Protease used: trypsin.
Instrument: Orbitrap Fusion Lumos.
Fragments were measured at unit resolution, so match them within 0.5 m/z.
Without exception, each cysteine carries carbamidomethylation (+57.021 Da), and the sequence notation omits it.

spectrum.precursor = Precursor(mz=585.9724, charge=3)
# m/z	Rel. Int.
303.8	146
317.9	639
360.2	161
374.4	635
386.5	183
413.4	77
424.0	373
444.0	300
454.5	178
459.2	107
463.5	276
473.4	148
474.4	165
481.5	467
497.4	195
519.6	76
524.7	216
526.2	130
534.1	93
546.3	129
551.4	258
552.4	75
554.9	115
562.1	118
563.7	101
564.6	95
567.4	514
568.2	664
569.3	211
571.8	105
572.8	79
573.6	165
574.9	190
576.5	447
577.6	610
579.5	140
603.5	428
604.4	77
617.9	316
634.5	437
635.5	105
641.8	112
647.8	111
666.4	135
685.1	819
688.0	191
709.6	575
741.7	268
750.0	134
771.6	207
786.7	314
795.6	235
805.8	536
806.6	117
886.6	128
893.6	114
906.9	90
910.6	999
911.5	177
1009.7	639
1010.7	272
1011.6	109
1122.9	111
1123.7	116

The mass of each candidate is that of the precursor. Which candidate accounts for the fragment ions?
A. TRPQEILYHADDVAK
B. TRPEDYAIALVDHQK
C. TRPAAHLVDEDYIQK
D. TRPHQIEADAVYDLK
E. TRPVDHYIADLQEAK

Option C. Matches among the b and y ions: 5 for A, 6 for B, 19 for C, 3 for D and 7 for E.

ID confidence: very high, 99%
Peak labels:
b6++: 317.9
b7++: 374.4
b8++: 424.0
b9++: 481.5
b5: 497.4
b10++: 546.3
y4: 551.4
y4 13C: 552.4
y9++: 562.1
b11++: 603.5
b6: 634.5
b6 13C: 635.5
y5: 666.4
b12++: 685.1
b13++: 741.7
y13++: 750.0
y6: 795.6
b14++: 805.8
y7-NH3: 893.6
y7: 910.6
y7 13C: 911.5
y8: 1009.7
y8 13C: 1010.7